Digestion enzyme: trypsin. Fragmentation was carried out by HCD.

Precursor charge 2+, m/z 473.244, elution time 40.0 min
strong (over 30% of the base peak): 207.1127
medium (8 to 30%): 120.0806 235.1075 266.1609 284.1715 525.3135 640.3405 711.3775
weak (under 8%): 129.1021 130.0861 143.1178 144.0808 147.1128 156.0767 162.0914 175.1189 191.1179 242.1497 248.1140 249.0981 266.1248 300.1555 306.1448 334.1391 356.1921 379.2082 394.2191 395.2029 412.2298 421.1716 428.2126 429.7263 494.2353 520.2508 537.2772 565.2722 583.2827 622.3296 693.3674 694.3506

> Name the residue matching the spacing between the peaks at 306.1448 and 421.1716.
A residue mass of 115.0269, that of aspartate (D), matches the observed gap of 115.0268.

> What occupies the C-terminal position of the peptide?
The residue is lysine (K).

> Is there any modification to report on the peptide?
No, there is none to report.

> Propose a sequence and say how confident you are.
SFADLQHK
Assignment confidence: almost certain
Also possible: nothing close

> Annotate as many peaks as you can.
y1 +K	147.1128
y2 +H	284.1715
y3 +Q	412.2298
y4 +L	525.3135
y5 +D	640.3405
y6 +A	711.3775
y6++	356.1921
y7++ +F	429.7263
b2 +SF	235.1075
b3 +A	306.1448
b4 +D	421.1716
y1-H2O	129.1021
y1-NH3	130.0861
y2-H2O	266.1609
y3-H2O	394.2191
y3-NH3	395.2029
y5-H2O	622.3296
y6-H2O	693.3674
y6-NH3	694.3506
a2	207.1127
int(LQ)	242.1497
int(QH)	266.1248
int(ADL)	300.1555
int(FAD)	334.1391
int(LQH)	379.2082
int(ADLQ)	428.2126
int(DLQH)	494.2353
immonium F	120.0806

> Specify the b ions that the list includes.
b2, b3 and b4.